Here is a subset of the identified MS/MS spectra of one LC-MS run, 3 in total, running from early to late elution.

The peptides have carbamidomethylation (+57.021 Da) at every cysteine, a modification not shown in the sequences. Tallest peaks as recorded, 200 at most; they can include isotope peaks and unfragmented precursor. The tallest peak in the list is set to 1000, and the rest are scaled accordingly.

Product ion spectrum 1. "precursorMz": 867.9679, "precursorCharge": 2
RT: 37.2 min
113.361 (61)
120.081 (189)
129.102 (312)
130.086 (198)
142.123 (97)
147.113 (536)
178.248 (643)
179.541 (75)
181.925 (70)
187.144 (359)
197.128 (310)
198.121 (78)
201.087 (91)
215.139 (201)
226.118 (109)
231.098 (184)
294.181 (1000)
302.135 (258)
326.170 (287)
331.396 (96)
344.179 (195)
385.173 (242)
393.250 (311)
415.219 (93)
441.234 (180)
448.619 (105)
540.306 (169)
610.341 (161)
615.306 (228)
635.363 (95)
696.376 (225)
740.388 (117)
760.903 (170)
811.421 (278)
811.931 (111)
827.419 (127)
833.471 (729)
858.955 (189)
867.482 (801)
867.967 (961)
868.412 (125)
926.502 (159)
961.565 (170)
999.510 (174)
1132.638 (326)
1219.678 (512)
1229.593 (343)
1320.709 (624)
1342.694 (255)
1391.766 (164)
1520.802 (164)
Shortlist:
1. ITQ(deam)ATSGNKPTEIVFK, 99%
Molecular formula: C77H127N19O26
What each peak is:
294.181	y2
867.967	prec 2+
833.471	y7
1320.709	y12
147.113	y1
1219.678	y11
187.144	a2
1229.593	b12
1132.638	y10
129.102	y1-H2O
393.250	y3
197.128	b2-H2O
326.170	b3-H2O
811.421	y15 2+
302.135	int(TQ(deam)A)
1342.694	b13
615.306	b12 2+
696.376	y13 2+
215.139	b2
130.086	y1-NH3
344.179	b3
120.081	immonium F
858.955	prec-H2O 2+
231.098	int(TQ(deam))
441.234	int(PTEI)
999.510	b10
760.903	y14 2+
961.565	y8
540.306	int(PTEIV)
1520.802	y14
1391.766	y13
610.341	y11 2+
415.219	b4
201.087	int(Q(deam)A)

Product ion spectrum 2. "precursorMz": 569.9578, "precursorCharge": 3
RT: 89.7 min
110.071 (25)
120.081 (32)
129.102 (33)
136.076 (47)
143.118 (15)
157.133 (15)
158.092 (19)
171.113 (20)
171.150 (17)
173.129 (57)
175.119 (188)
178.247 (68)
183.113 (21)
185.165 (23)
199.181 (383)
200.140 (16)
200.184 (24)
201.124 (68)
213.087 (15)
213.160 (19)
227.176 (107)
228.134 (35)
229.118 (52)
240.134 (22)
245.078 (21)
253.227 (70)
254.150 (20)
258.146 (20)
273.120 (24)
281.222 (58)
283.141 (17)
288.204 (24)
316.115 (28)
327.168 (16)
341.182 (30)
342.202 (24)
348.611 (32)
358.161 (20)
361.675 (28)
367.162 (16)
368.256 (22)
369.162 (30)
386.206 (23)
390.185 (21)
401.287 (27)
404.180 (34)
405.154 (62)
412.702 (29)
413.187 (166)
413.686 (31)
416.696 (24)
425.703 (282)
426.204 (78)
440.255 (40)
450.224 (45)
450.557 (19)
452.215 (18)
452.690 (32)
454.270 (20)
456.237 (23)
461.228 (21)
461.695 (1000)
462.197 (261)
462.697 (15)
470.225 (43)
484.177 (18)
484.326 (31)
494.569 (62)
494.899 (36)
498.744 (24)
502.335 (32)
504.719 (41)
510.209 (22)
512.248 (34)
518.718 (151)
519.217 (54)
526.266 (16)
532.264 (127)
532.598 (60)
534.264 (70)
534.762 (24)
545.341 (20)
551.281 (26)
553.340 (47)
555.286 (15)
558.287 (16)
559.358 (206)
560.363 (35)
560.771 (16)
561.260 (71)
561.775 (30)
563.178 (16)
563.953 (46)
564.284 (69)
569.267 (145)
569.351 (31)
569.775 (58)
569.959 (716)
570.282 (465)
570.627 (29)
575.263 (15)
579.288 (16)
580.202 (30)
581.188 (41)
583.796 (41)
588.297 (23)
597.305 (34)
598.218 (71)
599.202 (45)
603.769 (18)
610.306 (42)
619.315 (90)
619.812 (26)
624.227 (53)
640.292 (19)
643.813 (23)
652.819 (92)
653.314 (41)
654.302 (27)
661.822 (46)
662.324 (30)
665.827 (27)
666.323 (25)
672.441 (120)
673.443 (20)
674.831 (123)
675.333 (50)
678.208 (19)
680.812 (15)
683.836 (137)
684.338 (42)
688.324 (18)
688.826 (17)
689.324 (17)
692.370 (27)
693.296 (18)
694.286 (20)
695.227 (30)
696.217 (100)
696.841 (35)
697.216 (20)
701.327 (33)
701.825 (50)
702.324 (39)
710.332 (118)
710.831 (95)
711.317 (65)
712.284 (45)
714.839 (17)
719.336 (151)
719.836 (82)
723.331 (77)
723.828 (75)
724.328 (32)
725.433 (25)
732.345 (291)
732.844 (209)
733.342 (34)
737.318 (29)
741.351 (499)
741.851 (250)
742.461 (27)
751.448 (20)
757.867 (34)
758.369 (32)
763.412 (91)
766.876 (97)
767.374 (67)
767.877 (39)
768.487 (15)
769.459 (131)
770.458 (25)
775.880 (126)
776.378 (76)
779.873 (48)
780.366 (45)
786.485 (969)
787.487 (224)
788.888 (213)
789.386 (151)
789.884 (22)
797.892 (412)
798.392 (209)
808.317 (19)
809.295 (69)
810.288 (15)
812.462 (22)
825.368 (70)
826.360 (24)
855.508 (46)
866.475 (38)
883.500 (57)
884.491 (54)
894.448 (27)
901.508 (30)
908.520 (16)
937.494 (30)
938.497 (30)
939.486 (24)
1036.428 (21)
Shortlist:
1. ILDEAVAGDNIGTLLR + a calcium ion in place of two protons (+37.947 Da) (site open), 90%
What each peak is:
786.485	y7
569.959	prec 3+
741.351	y14 2+
797.892	y15 2+
199.181	a2
732.345	y14-H2O 2+
741.851	y14 2+ M+1
787.487	y7 M+1
788.888	y15-H2O 2+
732.844	y14-H2O 2+ M+1
798.392	y15 2+ M+1
559.358	y5
175.119	y1
789.386	y15-H2O 2+ M+1
683.836	y13 2+
769.459	y7-NH3
532.264	y15 3+
674.831	y13-H2O 2+
672.441	y6
227.176	b2
619.315	y12 2+
534.264	y10 2+
564.284	prec-NH3 3+
201.124	int(LD-CO)
494.569	y14 3+
532.598	y15 3+ M+1
229.118	int(LD)
675.333	y13-H2O 2+ M+1
563.953	prec-H2O 3+
684.338	y13 2+ M+1
610.306	y12-H2O 2+
583.796	y11 2+
494.899	y14 3+ M+1
560.363	y5 M+1
228.134	int(NI)
733.342	y14-H2O 2+ M+2
502.335	y4
484.326	y4-H2O
316.115	int(DEA)
401.287	y3
619.812	y12 2+ M+1
770.458	y7-NH3 M+1
200.184	a2 M+1
342.202	b3
498.744	y9 2+
288.204	y2
534.762	y10 2+ M+1
386.206	int(NIGT)
789.884	y15-H2O 2+ M+2
245.078	int(DE)
1036.428	b10
461.228	y8-H2O 2+
171.113	int(AV)
358.161	int(LDE)
673.443	y6 M+1
158.092	y1-NH3
200.140	int(NI-CO)
143.118	int(AV-CO)

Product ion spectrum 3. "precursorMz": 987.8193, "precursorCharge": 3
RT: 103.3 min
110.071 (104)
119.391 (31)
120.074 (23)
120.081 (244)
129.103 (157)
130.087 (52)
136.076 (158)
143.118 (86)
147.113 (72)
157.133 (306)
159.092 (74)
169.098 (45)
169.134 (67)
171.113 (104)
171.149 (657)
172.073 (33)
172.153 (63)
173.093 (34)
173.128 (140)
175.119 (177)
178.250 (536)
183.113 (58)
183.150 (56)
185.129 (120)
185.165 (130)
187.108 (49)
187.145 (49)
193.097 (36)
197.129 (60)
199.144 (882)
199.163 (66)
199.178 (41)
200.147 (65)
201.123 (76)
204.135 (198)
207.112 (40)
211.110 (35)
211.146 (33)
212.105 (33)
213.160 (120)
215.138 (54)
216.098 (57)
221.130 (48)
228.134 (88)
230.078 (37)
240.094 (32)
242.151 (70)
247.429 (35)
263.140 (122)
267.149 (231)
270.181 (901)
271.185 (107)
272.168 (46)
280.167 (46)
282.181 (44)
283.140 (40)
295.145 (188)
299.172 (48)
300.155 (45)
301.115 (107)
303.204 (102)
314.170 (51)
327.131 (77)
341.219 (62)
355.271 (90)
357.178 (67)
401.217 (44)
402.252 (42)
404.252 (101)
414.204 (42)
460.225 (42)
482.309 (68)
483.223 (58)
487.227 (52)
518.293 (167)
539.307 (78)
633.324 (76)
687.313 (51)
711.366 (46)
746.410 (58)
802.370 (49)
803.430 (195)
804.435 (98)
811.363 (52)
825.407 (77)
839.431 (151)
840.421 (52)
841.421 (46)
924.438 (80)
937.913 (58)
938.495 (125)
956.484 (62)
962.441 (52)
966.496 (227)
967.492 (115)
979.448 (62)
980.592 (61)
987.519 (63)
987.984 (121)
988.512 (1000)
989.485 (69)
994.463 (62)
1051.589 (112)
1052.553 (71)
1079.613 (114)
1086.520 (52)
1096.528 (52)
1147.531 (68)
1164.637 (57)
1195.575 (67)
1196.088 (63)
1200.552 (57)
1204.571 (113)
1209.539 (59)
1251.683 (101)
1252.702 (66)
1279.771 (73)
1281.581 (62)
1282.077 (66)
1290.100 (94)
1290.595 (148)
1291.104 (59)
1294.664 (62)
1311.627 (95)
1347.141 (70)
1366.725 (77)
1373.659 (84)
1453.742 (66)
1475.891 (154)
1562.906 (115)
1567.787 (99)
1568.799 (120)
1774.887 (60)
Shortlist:
1. VVAIGDGGGDVTFTVQENTLYGLDNTVGK with a sodium ion in place of a proton (+21.982 Da) (unlocalised), 90%
What each peak is:
270.181	b3
199.144	b2
171.149	a2
120.081	immonium F
966.496	y9
204.135	y2
803.430	y8
518.293	y5
136.076	immonium Y
129.103	y1-H2O
1290.595	y25 2+ M+1
967.492	y9 M+1
271.185	b3 M+1
303.204	y3
404.252	y4
804.435	y8 M+1
1311.627	b14
1290.100	y25 2+
1373.659	y27-NH3 2+
633.324	y6
147.113	y1
242.151	int(AIG)
357.178	int(VQE)
1282.077	y25-NH3 2+ M+1
200.147	b2 M+1
172.153	a2 M+1
1294.664	y12
341.219	int(VAIG)
1281.581	y25-NH3 2+
1291.104	y25 2+ M+2
746.410	y7
130.087	y1-NH3
962.441	b11
187.108	y2-NH3
230.078	int(GGD)
172.073	int(GGG)

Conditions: The sample comes from Moorella thermoacetica ATCC 39073. Proteomics of the Moorella thermoacetica-CdS photosynthetic biohybrid system, aiming to clarify electron transport, CO2 fixation and energy production. Sample details: strain: ATCC 39073. Protease: trypsin. Spectra were recorded on Orbitrap Fusion Lumos using HCD fragmentation.